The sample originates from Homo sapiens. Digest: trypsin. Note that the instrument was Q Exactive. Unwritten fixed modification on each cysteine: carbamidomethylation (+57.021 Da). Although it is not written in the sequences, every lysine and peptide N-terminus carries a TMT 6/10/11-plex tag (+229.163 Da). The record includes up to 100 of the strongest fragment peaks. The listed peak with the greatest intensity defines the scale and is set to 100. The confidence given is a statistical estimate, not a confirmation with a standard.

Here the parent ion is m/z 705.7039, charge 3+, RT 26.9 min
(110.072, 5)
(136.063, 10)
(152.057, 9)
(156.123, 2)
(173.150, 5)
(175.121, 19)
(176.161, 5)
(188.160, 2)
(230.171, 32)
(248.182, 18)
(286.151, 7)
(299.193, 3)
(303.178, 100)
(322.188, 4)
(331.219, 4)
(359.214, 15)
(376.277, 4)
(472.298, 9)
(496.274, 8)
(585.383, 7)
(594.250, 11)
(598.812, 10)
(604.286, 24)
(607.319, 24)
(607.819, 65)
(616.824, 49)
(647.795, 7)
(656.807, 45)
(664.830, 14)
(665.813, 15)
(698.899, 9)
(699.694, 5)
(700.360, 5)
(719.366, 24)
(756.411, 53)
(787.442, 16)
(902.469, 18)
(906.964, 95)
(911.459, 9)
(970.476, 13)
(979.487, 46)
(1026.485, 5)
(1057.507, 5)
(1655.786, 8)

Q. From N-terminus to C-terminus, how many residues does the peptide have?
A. The peptide is 13 residues long.

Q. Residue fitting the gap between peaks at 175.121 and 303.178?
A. The interval measures 128.057 and matches glutamine (Q), residue mass 128.059.

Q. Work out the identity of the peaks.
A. {"y1": 175.121, "y2": 303.178, "y4": 604.286, "y7^2": 607.319, "y8^2": 664.830, "b1": 359.214, "b2": 472.298, "b3": 585.383, "b5": 787.442, "b6": 902.469, "b8^2": 698.899, "b9^2": 756.411, "b11^2": 906.964, "y2-NH3": 286.151, "a1": 331.219, "precursor-H2O^3": 699.694, "immonium H": 110.072, "cleaved tag": 230.171}

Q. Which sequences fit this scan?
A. EILSDDKHDWDQR
Certainty: almost certain